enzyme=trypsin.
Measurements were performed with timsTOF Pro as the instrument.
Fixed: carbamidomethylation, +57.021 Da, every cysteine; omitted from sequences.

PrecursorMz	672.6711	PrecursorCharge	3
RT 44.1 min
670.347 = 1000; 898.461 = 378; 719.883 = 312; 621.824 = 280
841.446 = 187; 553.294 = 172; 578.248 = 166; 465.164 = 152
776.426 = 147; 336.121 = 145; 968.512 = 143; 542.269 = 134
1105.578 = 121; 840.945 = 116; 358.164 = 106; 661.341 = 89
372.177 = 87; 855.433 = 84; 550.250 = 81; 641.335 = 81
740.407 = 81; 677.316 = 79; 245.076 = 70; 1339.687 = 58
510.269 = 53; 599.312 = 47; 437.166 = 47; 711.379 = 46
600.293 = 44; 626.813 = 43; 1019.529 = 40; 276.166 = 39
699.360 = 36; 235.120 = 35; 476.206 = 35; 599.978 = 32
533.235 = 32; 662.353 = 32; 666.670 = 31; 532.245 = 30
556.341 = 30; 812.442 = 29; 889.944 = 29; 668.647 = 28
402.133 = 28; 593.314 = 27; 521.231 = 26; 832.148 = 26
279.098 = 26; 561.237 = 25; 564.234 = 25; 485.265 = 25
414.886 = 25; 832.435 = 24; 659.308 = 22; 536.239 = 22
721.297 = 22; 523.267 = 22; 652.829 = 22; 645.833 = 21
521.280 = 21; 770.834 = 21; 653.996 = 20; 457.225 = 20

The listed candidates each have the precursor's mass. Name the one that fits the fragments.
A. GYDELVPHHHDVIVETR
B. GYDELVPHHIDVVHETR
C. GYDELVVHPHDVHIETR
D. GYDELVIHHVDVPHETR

Option B. In terms of matched b and y ions, the counts are 15 for A, 19 for B, 12 for C and 12 for D.

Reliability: high, 99%
Peak annotations:
ion	m/z
y11(2+)	670.347
y15(2+)	898.461
y12(2+)	719.883
y10(2+)	621.824
y14(2+) 13C	841.446
y9(2+)	553.294
b5	578.248
b4	465.164
y13(2+)	776.426
b3	336.121
y8	968.512
y4	542.269
y9	1105.578
y14(2+)	840.945
int. DEL	358.164
y11-H2O(2+)	661.341
int. PHH	372.177
y7	855.433
a5	550.250
y5	641.335
y6	740.407
b6	677.316
int. DE	245.076
y11	1339.687
y15(3+)	599.312
a4	437.166
int. PHHID	600.293
y2	276.166
int. PHHIDV	699.360
int. PH	235.120
parent-H2O(3+)	666.670
y15-NH3(2+)	889.944
int. YD	279.098
int. PHHI	485.265
y14-NH3(2+)	832.435
b6-H2O	659.308